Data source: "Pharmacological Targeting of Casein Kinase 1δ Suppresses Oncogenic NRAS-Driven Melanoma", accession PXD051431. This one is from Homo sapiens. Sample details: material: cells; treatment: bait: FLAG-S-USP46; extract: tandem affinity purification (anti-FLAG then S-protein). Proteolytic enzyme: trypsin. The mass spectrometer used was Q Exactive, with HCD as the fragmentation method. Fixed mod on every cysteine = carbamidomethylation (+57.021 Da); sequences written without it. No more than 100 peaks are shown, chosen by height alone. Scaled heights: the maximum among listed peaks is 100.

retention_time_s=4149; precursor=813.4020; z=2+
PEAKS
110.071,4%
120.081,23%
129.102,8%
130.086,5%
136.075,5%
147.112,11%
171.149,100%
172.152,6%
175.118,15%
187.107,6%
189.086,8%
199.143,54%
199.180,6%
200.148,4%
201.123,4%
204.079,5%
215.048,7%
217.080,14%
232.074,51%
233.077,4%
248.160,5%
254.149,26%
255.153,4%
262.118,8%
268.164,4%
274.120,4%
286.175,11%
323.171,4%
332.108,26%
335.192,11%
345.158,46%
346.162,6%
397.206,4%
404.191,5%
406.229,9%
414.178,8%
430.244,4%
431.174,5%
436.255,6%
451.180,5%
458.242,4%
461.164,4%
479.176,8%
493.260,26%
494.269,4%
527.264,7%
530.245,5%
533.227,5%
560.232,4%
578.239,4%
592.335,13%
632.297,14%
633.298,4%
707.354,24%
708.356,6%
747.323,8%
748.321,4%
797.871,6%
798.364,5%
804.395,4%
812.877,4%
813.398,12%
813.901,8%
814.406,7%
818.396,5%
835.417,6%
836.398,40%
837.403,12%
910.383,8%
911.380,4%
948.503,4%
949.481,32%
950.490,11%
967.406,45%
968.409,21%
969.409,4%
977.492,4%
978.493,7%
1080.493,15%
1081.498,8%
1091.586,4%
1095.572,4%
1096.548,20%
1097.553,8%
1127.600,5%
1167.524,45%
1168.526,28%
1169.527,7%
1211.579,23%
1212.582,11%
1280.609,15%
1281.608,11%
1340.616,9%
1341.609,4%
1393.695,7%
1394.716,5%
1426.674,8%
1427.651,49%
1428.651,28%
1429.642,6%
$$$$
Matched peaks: y1 147.112 | y2 248.160 | y3 335.192 | y4 406.229 | y5 493.260 | y6 592.335 | y7 707.354 | y8 836.398 | y9 949.481 | y10 1096.548 | y11 1211.579 | y12 1340.616 | y13 1427.651 | b2 199.143 | b3 286.175 | b5 530.245 | y1-H2O 129.102 | y1-NH3 130.086 | b3-H2O 268.164 | b4-H2O 397.206 | a2 171.149 | p-H2O++ 804.395 | p++ 813.398 | internal VS 187.107 | internal ST 189.086 | internal SE 217.080 | internal SED 332.108 | internal VSED 431.174 | internal SEDF 479.176 | Imm-F 120.081 | a2 13C 172.152 | b2 13C 200.148 | y7 13C 708.356 | p++ 13C 813.901 | p++ 13C2 814.406 | y8 13C 837.403 | y9 13C 950.490 | y10 13C 1097.553 | y11 13C 1212.582 | y12 13C 1341.609 | y13 13C 1428.651 | y13 13C2 1429.642
Candidate: VVSEDFLQ[Deamidated]DVSASTK
Confidence: confident, 99%
Mods: deamidation on Q8
Molecular formula: C70H112N16O28
Monoisotopic mass: 1624.7832 Da
Bonds covered: 13 of 14
Taxon: Homo sapiens
Precursor neutral mass: 1624.789 Da